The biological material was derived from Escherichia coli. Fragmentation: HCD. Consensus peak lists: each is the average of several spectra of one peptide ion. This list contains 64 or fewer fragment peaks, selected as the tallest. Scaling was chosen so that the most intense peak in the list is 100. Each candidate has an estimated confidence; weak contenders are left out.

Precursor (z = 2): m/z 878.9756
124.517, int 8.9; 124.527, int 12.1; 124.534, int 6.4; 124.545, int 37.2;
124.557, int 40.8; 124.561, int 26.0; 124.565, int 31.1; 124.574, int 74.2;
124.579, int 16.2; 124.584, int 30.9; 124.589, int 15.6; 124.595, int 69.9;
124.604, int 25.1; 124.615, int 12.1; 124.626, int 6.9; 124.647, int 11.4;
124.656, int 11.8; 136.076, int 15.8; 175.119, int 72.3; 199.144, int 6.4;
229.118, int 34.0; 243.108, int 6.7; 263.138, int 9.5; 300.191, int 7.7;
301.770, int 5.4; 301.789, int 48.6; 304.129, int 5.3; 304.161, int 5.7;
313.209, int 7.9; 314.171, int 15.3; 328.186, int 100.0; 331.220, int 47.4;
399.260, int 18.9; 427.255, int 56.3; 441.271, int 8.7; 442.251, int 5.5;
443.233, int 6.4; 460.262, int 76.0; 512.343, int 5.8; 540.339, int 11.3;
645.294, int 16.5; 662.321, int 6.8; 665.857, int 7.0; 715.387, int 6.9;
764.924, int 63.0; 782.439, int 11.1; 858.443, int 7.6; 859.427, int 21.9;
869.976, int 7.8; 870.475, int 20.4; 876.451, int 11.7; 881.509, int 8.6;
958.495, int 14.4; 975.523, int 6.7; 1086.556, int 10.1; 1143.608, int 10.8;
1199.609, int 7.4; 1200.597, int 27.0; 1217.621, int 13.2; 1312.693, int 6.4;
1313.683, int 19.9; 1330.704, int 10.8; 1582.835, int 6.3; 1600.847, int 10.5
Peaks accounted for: 662.321 [y5]; 876.451 [y7]; 975.523 [y8]; 1217.621 [y10]; 1330.704 [y11]; 665.857 [y11++]; 715.387 [y12++]; 764.924 [y13++]; 229.118 [b2]; 328.186 [b3]; 427.255 [b4]; 540.339 [b5]; 782.439 [b7]; 881.509 [b8]; 645.294 [y5-NH3]; 858.443 [y7-H2O]; 859.427 [y7-NH3]; 958.495 [y8-NH3]; 1086.556 [y9-NH3]; 1199.609 [y10-H2O]; 1200.597 [y10-NH3]; 1312.693 [y11-H2O]; 1313.683 [y11-NH3]; 300.191 [a3]; 399.260 [a4]; 512.343 [a5]; 869.976 [precursor-H2O++]; 870.475 [precursor-NH3++]; 314.171 [internal DVV]; 443.233 [internal NQVT]
Putative peptide: IDVVINQVTIS[Formyl]DERK (fairly high, 95%)
PTMs: formylation on S11
Molecular formula: C75H129N21O27
Calculated mass: 1755.9367 Da
Source protein: L-cystine-binding protein TcyJ (tcyJ, P0AEM9)
Position in protein: 101-115
Taxon: Escherichia coli
Stretches of unproven order: I1-D2, N6-Q7, T9-I10, S11-K15